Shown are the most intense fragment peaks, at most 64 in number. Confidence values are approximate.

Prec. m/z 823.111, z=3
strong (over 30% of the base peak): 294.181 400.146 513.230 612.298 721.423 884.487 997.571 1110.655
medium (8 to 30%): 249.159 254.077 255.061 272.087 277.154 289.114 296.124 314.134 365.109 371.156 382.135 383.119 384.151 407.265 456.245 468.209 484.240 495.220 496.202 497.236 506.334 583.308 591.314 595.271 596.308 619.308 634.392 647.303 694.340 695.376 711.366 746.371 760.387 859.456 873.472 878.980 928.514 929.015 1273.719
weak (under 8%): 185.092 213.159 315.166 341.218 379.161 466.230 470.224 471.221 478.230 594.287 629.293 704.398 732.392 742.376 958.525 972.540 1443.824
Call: [+42.0106]-DNQLVVPSEGLYLIYSQVLFK
P(correct): 0.99
Alternatives: nothing close
Modified residues: acetylation on the N-terminus | Elemental formula: C116H179N25O34 | Intensity explained: 78% | Backbone bonds with an ion: 15 of 20 | Species: Homo sapiens | Order taken from the database: D1-N2, P7-E9, G10-L11, F20-K21
Assignments:
- 294.181: y2
- 407.265: y3
- 506.334: y4
- 634.392: y5
- 721.423: y6
- 884.487: y7
- 997.571: y8
- 1110.655: y9
- 1273.719: y10
- 1443.824: y12
- 878.980: y15++
- 928.514: y16++
- 272.087: b2
- 400.146: b3
- 513.230: b4
- 612.298: b5
- 711.366: b6
- 277.154: y2-NH3
- 704.398: y6-NH3
- 254.077: b2-H2O
- 255.061: b2-NH3
- 382.135: b3-H2O
- 383.119: b3-NH3
- 495.220: b4-H2O
- 496.202: b4-NH3
- 594.287: b5-H2O
- 595.271: b5-NH3
- 694.340: b6-NH3
- 185.092: int. PS
- 213.159: int. LV
- 296.124: int. PSE-H2O
- 314.134: int. PSE
- 315.166: int. SQV
- 341.218: int. QLV
- 371.156: int. PSEG
- 379.161: int. YSQ
- 478.230: int. YSQV
- 484.240: int. PSEGL
- 647.303: int. PSEGLY
- 929.015: y16++ isotope

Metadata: The specimen is from Homo sapiens. The sample: strain: A549; material: cells; treatment: TNF-alpha; extract: FLAG-TNF receptor complex pull-down, in-gel digestion; method: SILAC labelling; fraction: 7. The enzyme used for digestion was trypsin. Fragmentation | HCD.